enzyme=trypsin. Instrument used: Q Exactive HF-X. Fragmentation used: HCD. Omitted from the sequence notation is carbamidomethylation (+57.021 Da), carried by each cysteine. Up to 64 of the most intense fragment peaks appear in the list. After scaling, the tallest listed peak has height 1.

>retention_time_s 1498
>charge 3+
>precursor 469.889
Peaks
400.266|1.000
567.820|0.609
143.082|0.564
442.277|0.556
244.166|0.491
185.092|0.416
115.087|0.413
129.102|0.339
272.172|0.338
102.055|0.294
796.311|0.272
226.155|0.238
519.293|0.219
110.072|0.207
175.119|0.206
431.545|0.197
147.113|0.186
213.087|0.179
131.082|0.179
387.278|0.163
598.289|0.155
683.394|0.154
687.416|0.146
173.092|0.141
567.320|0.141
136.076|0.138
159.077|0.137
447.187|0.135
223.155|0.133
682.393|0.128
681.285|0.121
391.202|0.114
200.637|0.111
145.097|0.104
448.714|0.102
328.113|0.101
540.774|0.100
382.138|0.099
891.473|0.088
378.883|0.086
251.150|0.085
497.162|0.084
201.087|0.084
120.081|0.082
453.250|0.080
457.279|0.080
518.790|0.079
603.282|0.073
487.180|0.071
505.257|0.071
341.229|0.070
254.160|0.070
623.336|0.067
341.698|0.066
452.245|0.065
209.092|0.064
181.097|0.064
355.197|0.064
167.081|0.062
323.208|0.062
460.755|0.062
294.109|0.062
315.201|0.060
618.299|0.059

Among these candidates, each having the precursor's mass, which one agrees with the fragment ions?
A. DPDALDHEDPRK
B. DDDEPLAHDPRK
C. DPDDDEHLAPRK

DPDALDHEDPRK, option A.

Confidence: 99%
Assignments: 102.06 imm E, 110.07 imm H, 129.10 y1-18, 147.11 y1, 185.09 a2, 200.64 y3^2+, 213.09 b2, 328.11 b3, 382.14 DHE internal, 391.20 y6^2+, 400.27 y3, 431.55 y11^3+, 447.19 b8^2+, 448.71 y7^2+, 497.16 DHED internal, 505.26 y8^2+, 540.77 y9^2+, 598.29 y10^2+